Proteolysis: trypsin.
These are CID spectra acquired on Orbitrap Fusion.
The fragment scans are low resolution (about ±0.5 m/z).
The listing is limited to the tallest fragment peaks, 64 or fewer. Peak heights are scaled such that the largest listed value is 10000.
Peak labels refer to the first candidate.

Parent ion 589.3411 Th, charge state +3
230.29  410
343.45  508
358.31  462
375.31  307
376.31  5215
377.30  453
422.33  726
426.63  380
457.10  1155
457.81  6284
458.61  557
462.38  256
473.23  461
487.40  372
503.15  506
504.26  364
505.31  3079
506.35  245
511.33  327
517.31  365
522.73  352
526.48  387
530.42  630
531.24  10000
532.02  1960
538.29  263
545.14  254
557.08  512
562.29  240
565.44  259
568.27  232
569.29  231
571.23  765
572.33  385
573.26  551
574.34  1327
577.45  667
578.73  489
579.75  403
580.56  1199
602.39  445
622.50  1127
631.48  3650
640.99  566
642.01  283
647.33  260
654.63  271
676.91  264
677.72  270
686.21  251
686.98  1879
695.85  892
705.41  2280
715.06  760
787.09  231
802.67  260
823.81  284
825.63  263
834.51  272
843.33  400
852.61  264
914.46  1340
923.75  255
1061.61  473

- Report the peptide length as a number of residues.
  12 residues.

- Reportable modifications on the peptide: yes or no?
  Yes, specifically a TMT 6/10/11-plex tag on the N-terminus and a TMT 6/10/11-plex tag on K12.

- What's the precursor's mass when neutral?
  1765.001 Da = 3 × (m/z − 1.00728).

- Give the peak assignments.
  y1 (376.31); y1 iso1 (377.30); b7++ (457.81); y6++ (462.38); y2 (505.31); y2 iso1 (506.35); b3 or b8++ (531.24); b4 (602.39); b10-H2O++ (622.50); b10++ (631.48); b11-H2O++ (686.98); b11++ (695.85); y4 (705.41); y5 (852.61); b7 (914.46); b8 (1061.61)

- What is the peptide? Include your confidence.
  [TMT6plex]-TAEAIQAFISEK[TMT6plex]
Reliability: very strong

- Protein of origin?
  protein disulfide-isomerase (PAPYR_5846, A0ABQ8UI21), residues 118 to 129.

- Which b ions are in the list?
  b4, b7, b8, b10 and b11.

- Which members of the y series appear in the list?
  y1, y2, y4, y5 and y6.

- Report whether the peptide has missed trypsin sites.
  No.